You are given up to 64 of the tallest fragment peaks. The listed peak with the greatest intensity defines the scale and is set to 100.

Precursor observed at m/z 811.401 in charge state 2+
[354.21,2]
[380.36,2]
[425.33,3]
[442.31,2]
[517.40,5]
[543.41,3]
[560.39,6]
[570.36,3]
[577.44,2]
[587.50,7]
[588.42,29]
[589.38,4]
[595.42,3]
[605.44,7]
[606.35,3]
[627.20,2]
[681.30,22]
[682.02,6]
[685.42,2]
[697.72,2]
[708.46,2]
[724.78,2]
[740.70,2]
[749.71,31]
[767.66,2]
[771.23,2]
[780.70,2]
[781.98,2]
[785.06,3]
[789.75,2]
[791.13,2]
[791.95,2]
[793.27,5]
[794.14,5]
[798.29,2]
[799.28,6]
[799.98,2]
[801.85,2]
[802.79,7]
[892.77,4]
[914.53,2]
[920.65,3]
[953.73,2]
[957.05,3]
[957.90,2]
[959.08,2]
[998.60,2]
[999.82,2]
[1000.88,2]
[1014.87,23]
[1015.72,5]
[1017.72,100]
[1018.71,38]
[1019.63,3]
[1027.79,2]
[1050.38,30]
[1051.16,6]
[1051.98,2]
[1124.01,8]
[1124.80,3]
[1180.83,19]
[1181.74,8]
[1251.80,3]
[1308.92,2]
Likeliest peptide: AANGGAYPPDLSLM[Oxidation]TK (prob. 0.99)
Modified residues: oxidation on M14; Elemental formula: C70H112N18O24S; Monoisotopic mass: 1620.7818 Da; Matched intensity: 50%; Backbone bonds with an ion: 6 of 15; Precursor neutral mass: 1620.787 Da; Stretches of unproven order: A1-G5, P9-D10, S12-K16
Explained peaks: 1017.72 = y9+, 1018.71 = y9+ iso1, 588.42 = b7-NH3+, 1180.83 = y10+, 1181.74 = y10+ iso1, 605.44 = b7+, 587.50 = b7-H2O+, 589.38 = b7-NH3+ iso1, 595.42 = y5+, 920.65 = y8+, 425.33 = b6-NH3+, 1251.80 = y11+, 606.35 = b7+ iso1, 708.46 = y6+, 685.42 = b8-NH3+, 914.53 = b10+, 442.31 = b6+

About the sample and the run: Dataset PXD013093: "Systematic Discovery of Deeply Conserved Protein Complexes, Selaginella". Species sampled: Selaginella moellendorffii. The enzyme used for digestion was trypsin. Instrument of acquisition: Orbitrap Fusion Lumos. Fragment m/z values are accurate only to about 0.5.